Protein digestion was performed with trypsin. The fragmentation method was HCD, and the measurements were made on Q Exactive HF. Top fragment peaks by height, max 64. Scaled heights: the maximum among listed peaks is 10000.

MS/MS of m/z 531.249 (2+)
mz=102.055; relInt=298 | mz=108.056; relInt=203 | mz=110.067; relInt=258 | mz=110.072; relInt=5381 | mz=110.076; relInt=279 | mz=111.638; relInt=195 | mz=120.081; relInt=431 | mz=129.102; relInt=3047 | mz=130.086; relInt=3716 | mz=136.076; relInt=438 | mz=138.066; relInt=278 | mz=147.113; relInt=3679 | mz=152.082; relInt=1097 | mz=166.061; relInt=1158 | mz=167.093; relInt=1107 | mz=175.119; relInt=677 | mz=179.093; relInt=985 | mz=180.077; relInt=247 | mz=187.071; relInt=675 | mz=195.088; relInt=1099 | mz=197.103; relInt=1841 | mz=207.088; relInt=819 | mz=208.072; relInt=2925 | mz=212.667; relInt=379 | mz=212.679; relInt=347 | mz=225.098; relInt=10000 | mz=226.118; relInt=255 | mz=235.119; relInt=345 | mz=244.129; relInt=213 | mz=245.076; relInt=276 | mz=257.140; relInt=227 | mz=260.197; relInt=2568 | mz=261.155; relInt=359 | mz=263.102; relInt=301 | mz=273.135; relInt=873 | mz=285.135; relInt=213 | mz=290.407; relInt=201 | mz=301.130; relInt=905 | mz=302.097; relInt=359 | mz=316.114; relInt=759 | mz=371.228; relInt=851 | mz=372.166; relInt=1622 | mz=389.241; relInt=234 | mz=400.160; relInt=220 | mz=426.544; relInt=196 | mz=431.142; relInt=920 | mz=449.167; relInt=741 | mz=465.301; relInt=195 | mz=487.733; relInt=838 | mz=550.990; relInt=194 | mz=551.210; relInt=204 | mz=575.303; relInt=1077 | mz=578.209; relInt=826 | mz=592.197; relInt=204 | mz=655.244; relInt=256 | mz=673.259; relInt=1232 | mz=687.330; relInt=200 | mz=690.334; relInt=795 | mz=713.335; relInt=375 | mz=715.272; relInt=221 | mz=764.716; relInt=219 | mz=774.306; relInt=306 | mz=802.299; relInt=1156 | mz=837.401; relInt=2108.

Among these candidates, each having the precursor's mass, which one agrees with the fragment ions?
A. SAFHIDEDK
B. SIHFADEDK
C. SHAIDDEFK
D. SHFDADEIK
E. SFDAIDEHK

Answer: D, SHFDADEIK.

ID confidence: very strong
Identified fragments:
147.113	y1
260.197	y2
389.241	y3
575.303	y5
690.334	y6
837.401	y7
487.733	y8^2+
225.098	b2
372.166	b3
673.259	b6
802.299	b7
129.102	y1-H2O
130.086	y1-NH3
371.228	y3-H2O
207.088	b2-H2O
655.244	b6-H2O
197.103	a2
774.306	a7
187.071	internal-DA
245.076	internal-DE
257.140	internal-HF-CO
263.102	internal-FD
285.135	internal-HF
302.097	internal-DAD
316.114	internal-ADE
400.160	internal-HFD
431.142	internal-DADE
449.167	internal-FDAD
102.055	E immonium
110.072	H immonium
120.081	F immonium